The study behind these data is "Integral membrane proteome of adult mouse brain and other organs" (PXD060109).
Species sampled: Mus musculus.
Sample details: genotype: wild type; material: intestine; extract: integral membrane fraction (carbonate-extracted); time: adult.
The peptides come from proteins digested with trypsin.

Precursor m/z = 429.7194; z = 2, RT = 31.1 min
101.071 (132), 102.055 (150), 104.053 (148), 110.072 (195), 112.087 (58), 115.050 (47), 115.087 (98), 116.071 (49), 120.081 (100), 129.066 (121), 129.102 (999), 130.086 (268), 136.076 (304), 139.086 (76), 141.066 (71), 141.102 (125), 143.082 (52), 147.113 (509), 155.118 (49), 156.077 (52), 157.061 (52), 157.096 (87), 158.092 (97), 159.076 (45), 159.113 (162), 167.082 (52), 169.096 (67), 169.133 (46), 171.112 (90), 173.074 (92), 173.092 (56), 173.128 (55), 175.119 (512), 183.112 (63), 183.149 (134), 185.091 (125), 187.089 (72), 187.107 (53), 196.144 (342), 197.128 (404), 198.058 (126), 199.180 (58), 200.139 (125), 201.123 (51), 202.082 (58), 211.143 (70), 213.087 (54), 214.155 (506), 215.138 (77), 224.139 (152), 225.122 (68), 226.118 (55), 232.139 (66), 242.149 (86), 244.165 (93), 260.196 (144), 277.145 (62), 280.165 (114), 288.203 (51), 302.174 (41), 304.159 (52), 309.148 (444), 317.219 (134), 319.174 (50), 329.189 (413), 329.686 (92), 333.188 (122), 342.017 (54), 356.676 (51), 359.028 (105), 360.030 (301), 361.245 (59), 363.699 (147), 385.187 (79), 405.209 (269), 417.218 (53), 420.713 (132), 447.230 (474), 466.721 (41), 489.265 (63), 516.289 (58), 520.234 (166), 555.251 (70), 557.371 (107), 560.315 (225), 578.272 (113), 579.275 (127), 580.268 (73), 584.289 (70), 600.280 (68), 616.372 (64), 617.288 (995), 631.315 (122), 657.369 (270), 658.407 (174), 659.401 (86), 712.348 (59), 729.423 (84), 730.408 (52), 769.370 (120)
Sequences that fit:
1) QLPDTER - 98%
Chemical formula: C35H59N11O14 | Monoisotopic mass: 857.4243 Da | Mass error: -0.1 ppm | Neutral mass: 857.424 Da | Stretches of unproven order: Q1-L2
Peak assignments: 101.07 = a1; 102.06 = E immonium; 112.09 = R-NH3 immonium; 158.09 = y1-NH3; 175.12 = y1; 214.16 = a2; 224.14 = b2-H2O; 225.12 = b2-NH3; 242.15 = b2; 304.16 = y2; 309.15 = y5 2+; 405.21 = y3; 420.71 = prec-H2O 2+; 520.23 = y4; 617.29 = y5